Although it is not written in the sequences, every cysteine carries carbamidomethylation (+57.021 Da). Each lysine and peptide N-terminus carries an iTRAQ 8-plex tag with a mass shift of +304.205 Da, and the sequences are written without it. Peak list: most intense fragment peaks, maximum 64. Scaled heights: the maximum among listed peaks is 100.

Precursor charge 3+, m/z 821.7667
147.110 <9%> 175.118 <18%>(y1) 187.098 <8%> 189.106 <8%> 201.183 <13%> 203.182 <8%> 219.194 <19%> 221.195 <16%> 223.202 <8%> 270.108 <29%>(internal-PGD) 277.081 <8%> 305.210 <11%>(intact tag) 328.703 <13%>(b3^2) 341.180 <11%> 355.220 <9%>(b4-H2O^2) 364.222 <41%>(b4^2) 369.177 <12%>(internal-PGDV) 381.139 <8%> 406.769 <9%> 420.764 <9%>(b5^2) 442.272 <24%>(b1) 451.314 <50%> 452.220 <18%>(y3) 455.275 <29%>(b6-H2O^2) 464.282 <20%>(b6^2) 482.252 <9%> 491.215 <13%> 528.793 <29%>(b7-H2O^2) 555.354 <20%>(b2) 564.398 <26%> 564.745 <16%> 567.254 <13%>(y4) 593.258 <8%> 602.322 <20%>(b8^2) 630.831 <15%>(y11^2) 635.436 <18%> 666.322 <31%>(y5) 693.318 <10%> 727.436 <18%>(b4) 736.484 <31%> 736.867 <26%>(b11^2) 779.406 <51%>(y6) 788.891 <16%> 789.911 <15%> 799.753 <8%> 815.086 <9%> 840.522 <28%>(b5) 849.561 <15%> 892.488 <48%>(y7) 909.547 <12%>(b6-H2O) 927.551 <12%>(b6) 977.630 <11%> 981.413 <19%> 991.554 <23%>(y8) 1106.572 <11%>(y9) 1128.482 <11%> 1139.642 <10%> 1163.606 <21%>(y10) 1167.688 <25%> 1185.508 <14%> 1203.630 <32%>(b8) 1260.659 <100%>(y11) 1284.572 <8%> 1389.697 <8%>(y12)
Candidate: HITALSM(ox)EPGDVLLVDNYR
ID confidence: very high
Formula: C101[13C]7H175N28[15N]O34S
Theoretical neutral mass: 2462.2782 Da
Error: +0.0 ppm
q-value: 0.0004

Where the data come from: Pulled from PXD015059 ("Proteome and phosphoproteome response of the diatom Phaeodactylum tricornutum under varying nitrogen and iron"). Source species: Phaeodactylum tricornutum. Sample conditions: material: cells. Proteins were cut into peptides with trypsin. Note that the instrument was LTQ Orbitrap Velos.